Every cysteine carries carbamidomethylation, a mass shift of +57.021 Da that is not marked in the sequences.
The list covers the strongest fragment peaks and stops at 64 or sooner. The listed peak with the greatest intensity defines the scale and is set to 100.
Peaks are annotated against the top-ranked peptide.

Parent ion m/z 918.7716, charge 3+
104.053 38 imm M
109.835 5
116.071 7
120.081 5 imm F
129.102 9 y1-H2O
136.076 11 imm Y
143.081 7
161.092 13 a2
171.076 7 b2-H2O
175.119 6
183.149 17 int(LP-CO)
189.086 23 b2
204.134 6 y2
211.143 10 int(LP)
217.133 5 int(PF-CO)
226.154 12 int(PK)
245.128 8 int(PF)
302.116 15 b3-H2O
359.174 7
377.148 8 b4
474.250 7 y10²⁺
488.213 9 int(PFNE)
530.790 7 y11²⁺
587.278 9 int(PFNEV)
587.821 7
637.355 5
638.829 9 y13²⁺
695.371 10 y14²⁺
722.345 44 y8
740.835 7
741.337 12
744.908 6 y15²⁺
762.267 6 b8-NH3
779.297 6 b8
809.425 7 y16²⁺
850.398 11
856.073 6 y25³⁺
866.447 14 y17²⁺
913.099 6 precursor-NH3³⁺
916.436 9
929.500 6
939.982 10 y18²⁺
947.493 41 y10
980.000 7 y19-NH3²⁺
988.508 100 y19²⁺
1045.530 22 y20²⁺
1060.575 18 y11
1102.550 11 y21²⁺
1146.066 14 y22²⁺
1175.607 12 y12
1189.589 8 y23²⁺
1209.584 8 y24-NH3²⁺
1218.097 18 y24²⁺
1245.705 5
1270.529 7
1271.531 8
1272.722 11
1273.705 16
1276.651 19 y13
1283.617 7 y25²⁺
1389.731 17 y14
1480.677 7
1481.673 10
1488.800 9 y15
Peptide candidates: {"STMGSSNNPFNEVLTDLPKPGGGSYGK": "firm, 99%"}
Precursor mass error: -1.3 ppm; Source protein: aconitate hydratase (AXG93_1409s1050, A0A176WHX0); Neutral mass: 2753.293 Da; Order not shown by the fragments: S1-T2, P18-K19, P20-Y25, G26-K27

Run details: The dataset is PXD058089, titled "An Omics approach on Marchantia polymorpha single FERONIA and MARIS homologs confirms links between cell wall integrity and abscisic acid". Species of origin: Marchantia polymorpha. The sample: run type: fraction series; material: thallus with rhizoids; pooled conditions: Tak-1, Tak-2, Mpfer-1, Mpmri-1; extract: strong cation exchange fractionation; fraction: SCX fraction 8. The proteins underwent trypsin digestion. The mass spectrometer used was Q Exactive Plus, with HCD as the fragmentation method.